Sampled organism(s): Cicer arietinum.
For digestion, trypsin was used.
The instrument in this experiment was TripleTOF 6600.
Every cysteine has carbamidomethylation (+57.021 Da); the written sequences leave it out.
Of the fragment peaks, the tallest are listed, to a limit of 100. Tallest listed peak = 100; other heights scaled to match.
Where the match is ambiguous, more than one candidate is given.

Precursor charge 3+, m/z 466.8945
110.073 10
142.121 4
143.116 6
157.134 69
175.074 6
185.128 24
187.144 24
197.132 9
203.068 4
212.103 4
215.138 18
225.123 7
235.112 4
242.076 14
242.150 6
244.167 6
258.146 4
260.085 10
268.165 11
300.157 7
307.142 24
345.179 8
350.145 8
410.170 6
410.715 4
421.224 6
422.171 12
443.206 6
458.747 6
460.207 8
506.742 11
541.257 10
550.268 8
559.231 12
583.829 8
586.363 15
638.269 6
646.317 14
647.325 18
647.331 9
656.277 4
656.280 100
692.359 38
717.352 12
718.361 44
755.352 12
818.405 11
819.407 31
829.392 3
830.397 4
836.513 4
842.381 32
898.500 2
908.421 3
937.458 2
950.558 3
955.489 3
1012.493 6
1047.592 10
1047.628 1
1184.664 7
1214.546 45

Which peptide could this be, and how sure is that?
ALDSGLSVPHDCK, probability 99%

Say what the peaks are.
110.07 imm. H, 157.13 a2, 185.13 b2, 203.07 int DS, 242.08 int DSG-H2O, 258.15 int SGL, 260.09 int DSG, 300.16 b3, 307.14 y2, 345.18 int SGLS, 350.15 int PHD, 422.17 y3, 506.74 y9++, 541.26 y10-H2O++, 550.27 y10++, 559.23 y4, 638.27 y5-H2O, 656.28 y5, 755.35 y6, 842.38 y7, 937.46 y8-H2O, 1012.49 y9, 1214.55 y11

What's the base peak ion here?
The peak at m/z 656.280 is y5: the last 5 residues (PHDCK), charge 1+.

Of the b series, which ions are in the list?
b2 and b3.